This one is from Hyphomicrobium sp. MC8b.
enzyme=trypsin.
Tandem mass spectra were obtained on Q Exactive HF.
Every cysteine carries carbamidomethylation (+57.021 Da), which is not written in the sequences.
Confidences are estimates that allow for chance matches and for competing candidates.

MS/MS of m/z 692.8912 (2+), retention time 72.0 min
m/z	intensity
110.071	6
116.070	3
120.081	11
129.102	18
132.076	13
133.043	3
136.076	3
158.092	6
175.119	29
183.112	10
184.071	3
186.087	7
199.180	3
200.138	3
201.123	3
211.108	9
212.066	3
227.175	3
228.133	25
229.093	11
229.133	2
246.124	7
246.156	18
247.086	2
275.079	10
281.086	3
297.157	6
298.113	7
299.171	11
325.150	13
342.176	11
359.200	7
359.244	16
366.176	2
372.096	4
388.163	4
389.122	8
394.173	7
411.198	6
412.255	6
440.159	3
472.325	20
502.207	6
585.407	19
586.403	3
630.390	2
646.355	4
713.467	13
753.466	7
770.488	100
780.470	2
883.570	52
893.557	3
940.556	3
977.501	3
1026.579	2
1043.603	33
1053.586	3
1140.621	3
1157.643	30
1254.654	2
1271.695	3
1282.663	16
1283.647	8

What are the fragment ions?
- y1, 175.119
- y2, 246.156
- y3, 359.244
- y4, 472.325
- y5, 585.407
- y6, 713.467
- y7, 770.488
- y8, 883.570
- y9, 1043.603
- y10, 1157.643
- y11, 1271.695
- b2, 228.133
- b3, 342.176
- b4, 502.207
- y1-NH3, 158.092
- y2-NH3, 229.133
- y7-NH3, 753.466
- y9-NH3, 1026.579
- y10-NH3, 1140.621
- y11-NH3, 1254.654
- b2-NH3, 211.108
- b3-NH3, 325.150
- a2, 200.138
- internal GQ, 186.087
- internal IL-CO, 199.180
- internal IL, 227.175
- internal NN, 229.093
- internal NC-CO, 247.086
- internal NC, 275.079
- internal LGQ, 299.171
- internal NCL, 388.163
- internal NNC, 389.122
- internal LGQI, 412.255
- imm. C(cam), 133.043

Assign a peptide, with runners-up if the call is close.
INNCLGQILLAR
Assignment confidence: secure, 99%